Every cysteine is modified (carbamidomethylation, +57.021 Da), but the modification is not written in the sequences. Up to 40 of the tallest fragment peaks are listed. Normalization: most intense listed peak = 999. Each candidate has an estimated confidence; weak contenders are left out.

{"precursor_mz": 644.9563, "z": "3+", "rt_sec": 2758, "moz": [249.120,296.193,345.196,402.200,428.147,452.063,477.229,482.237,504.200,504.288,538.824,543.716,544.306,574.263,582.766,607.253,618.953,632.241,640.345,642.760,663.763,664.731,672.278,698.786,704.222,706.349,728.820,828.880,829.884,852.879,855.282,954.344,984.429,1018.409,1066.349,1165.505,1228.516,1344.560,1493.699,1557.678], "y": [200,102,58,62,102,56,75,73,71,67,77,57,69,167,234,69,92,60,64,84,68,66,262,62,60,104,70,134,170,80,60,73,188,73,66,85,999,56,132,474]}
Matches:
#1 FEVTLDPM[Oxidation]NDDHEVQK 90%
Elemental formula: C82H125N21O31S
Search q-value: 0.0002
Order not fixed by the main ion series: F1-E2, P7-M8, N9-D11, H12-K16
Peak identities: 640.345 -> y5, 984.429 -> y8, 1228.516 -> y10, 672.278 -> y11++, 728.820 -> y12++, 1557.678 -> y13, 828.880 -> y14++, 477.229 -> b4, 663.763 -> y11-NH3++, 249.120 -> a2

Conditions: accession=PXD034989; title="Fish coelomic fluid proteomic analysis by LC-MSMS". enzyme=trypsin. Source instrument: timsTOF Pro.